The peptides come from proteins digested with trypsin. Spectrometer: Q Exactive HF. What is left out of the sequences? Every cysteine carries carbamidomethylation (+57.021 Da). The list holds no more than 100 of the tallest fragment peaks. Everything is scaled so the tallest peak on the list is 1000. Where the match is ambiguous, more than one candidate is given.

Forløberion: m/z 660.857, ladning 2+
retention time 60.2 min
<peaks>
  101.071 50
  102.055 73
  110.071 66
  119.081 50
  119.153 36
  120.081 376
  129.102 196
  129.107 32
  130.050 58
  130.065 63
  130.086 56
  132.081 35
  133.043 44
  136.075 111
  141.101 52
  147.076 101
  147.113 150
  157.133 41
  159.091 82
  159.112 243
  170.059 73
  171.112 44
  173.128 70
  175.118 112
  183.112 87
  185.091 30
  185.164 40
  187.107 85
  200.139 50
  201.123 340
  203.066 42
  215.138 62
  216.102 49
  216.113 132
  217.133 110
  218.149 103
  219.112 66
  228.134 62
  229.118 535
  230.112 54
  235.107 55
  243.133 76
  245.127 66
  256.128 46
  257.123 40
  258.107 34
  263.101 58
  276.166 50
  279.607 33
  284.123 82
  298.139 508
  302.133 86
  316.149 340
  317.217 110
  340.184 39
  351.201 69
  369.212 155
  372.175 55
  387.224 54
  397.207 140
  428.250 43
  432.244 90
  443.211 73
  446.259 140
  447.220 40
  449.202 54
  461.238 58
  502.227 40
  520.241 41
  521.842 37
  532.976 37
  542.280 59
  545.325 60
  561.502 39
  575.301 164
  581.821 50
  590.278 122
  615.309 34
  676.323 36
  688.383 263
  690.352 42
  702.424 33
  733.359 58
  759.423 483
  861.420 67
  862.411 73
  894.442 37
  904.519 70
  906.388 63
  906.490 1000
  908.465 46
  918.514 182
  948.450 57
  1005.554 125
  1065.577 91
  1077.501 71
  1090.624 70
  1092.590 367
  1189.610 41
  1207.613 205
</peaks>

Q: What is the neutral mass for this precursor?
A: 1319.699 Da, obtained as 2 × (m/z − 1.00728).

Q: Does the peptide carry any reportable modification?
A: Negative.

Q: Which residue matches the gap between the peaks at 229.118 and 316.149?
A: The gap amounts to 87.031; the matching residue is serine (S) at residue mass 87.032.

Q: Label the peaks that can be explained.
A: y1 +K (147.11) | y2 +A (218.15) | y3 +V (317.22) | y4 +E (446.26) | y5 +E (575.30) | y6 +L (688.38) | y7 +A (759.42) | y8 +F (906.49) | y9 +V (1005.55) | y10 +S (1092.59) | y11 +D (1207.61) | b2 +ID (229.12) | b3 +S (316.15) | y1-18 (129.10) | y1-17 (130.09) | y2-18 (200.14) | y4-18 (428.25) | y11-18 (1189.61) | b3-18 (298.14) | b4-18 (397.21) | b6-18 (615.31) | a2 (201.12) | internal SV-28 (159.11) | internal VA (171.11) | internal SV (187.11) | internal DS (203.07) | internal LE-28 (215.14) | internal FA (219.11) | internal LE (243.13) | internal DSV-18 (284.12) | internal DSV (302.13) | internal LEE (372.18) | internal ALEE (443.21) | internal DSVF (449.20) | internal FALE (461.24) | imm. E (102.06) | imm. F (120.08)

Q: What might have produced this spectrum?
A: IDSVFALEEVAK, 0.99

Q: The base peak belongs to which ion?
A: The peak at m/z 906.490 comes from y8, that is, the last 8 residues (FALEEVAK), charge 1+.

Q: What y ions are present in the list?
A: y1, y2, y3, y4, y5, y6, y7, y8, y9, y10 and y11.

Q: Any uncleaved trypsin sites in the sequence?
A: No missed cleavages.

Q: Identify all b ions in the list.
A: b2 and b3.